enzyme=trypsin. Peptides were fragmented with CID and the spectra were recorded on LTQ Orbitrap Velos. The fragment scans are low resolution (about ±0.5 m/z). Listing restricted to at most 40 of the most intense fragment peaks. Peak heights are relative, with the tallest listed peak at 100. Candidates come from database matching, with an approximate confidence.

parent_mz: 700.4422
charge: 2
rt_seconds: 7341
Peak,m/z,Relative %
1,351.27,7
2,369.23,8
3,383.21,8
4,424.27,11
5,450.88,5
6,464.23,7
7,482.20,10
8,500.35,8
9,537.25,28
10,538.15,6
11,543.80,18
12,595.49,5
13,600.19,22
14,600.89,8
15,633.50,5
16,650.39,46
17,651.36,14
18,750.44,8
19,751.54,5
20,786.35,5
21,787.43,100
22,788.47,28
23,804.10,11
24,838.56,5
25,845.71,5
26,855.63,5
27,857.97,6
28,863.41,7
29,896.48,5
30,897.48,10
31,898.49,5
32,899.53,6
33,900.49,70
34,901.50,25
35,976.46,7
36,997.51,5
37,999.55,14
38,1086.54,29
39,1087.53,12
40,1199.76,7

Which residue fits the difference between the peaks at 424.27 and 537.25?
Spacing 112.98 -> leucine or isoleucine (L/I), residue mass 113.08.

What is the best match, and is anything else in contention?
1. SLISVIHLITAAR[+6.0201], 0.99

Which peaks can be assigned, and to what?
{"b4-H2O": 383.21, "y4": 424.27, "y8++": 450.88, "b5-H2O": 482.20, "y5": 537.25, "y5 isotope": 538.15, "y10++": 543.80, "y11++": 600.19, "y6-NH3": 633.50, "y6": 650.39, "y6 isotope": 651.36, "b7": 750.44, "y7": 787.43, "y7 isotope": 788.47, "b8": 863.41, "y8": 900.49, "y8 isotope": 901.50, "b9": 976.46, "y9": 999.55, "y10": 1086.54, "y10 isotope": 1087.53, "y11": 1199.76}

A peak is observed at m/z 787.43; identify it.
Ion: y7. m/z: 787.43. Corresponds to the last 7 residues (HLITAAR), charge 1+.

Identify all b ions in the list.
b7, b8 and b9.

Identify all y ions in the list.
y4, y5, y6, y7, y8, y9, y10 and y11.

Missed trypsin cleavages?
None were missed.